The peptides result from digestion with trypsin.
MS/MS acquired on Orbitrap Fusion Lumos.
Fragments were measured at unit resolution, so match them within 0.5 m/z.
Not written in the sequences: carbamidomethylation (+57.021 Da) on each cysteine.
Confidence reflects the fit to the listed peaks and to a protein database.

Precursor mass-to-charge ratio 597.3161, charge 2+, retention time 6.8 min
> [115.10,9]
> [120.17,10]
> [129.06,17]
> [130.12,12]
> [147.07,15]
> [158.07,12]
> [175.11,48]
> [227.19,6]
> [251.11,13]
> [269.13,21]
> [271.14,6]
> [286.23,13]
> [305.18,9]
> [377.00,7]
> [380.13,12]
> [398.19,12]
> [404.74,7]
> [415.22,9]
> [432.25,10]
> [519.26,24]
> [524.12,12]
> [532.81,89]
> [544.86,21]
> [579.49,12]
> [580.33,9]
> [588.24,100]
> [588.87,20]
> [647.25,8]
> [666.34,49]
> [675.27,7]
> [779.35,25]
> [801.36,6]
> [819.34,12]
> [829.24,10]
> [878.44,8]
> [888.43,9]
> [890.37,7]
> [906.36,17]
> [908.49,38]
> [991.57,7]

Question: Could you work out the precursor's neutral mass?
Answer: 1192.618 Da, where the mass equals 2 times (m/z − 1.00728).

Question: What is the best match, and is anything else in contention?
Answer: EREIFSGSLR 0.99

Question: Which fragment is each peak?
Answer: 120.17: Imm-F, 158.07: y_1-NH3, 175.11: y_1, 251.11: y_5-H2O++, 269.13: b_2-NH3, 271.14: y_2-NH3, 286.23: b_2, 398.19: b_3-NH3, 415.22: b_3, 432.25: y_4, 519.26: y_5, 532.81: y_9++, 588.24: precursor-H2O++, 666.34: y_6, 675.27: b_5, 779.35: y_7, 801.36: b_7-H2O, 819.34: b_7, 878.44: a_8, 888.43: b_8-H2O, 890.37: y_8-H2O, 906.36: b_8, 908.49: y_8, 991.57: a_9

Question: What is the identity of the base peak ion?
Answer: The signal at m/z 588.24 is annotated precursor-H2O++: the whole peptide after loss of water.

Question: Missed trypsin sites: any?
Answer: Cleavage was missed after R2, for a total of 1.

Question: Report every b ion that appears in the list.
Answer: b2, b3, b5, b7 and b8.